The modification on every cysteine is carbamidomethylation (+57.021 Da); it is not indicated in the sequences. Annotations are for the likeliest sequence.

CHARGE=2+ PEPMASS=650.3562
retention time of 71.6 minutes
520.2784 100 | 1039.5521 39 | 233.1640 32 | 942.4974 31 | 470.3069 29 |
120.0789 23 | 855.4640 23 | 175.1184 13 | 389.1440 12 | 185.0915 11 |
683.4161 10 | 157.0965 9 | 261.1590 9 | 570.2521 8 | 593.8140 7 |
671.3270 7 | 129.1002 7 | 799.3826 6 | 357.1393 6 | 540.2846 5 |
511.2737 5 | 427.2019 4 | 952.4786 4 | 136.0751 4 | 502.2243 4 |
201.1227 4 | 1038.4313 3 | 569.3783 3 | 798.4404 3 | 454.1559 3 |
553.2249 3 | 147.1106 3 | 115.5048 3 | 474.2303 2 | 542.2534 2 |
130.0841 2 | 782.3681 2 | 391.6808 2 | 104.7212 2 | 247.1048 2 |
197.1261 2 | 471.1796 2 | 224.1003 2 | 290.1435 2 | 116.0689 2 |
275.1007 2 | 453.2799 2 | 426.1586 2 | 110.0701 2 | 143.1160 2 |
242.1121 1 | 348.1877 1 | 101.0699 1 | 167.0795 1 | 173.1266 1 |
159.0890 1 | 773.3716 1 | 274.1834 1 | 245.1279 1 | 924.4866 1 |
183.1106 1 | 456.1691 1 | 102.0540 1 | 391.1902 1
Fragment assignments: 175.12 is y1, 274.18 is y2, 470.31 is y4, 569.38 is y5, 683.42 is y6, 798.44 is y7, 855.46 is y8, 942.50 is y9, 1039.55 is y10, 520.28 is y10^2+, 593.81 is y11^2+, 261.16 is b2, 453.28 is y4-17, 924.49 is y9-18, 511.27 is y10-18^2+, 233.16 is a2, 157.10 is int(PS-28), 167.08 is int(PS-18), 185.09 is int(PS), 197.13 is int(VP), 224.10 is int(PSG-18), 242.11 is int(PSG), 245.13 is int(FP), 357.14 is int(PSGD), 471.18 is int(PSGDN), 570.25 is int(PSGDNV), 120.08 is imm F
Best candidate: LFPSGDNVPVVR
Certainty: 0.99
Modifications: none; Precursor error: -0.3 ppm; Bond coverage: 10 of 11; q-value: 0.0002; Observed mass: 1298.698 Da; Residues the ladder does not order: P9-V10

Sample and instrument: This sample is of Marchantia polymorpha origin. The sample was digested using trypsin. The measurements used Q Exactive Plus as the mass spectrometer and HCD for fragmentation.